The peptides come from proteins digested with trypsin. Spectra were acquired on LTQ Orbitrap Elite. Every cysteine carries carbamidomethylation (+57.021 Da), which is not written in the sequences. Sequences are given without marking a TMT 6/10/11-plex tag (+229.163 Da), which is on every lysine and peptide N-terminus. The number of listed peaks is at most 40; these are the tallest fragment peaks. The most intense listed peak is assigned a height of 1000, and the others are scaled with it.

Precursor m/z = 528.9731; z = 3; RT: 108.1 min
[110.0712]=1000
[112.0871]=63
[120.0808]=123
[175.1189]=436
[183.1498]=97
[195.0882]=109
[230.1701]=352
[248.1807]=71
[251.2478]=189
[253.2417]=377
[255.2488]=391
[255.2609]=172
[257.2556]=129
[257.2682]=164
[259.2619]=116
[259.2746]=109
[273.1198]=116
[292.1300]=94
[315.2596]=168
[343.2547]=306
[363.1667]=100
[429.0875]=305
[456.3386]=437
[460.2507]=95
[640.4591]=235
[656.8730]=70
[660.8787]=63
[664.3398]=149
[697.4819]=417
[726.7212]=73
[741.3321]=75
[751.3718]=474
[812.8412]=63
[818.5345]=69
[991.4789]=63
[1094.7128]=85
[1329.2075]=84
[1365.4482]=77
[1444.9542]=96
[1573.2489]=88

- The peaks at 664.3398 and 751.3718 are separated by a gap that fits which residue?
  Measured gap 87.0320 versus residue mass 87.0320: a match to serine (S).

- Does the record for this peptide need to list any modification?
  Negative.

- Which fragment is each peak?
  175.1189 -> y1; 460.2507 -> y4; 664.3398 -> y6; 751.3718 -> y7; 343.2547 -> b1; 456.3386 -> b2; 640.4591 -> b4; 697.4819 -> b5; 273.1198 -> y2-NH3; 315.2596 -> a1; 195.0882 -> int(GH); 292.1300 -> int(SGF); 363.1667 -> int(SGFA); 110.0712 -> imm H; 112.0871 -> imm R-NH3; 120.0808 -> imm F; 230.1701 -> tag ion

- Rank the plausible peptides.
  IIALGHSGFAVDR - 0.99

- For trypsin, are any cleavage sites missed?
  Missed sites: 0.

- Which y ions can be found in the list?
  y1, y4, y6 and y7.

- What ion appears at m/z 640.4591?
  You are looking at b4 at m/z 640.4591, which corresponds to the first 4 residues (IIAL), charge 1+.

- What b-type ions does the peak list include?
  b1, b2, b4 and b5.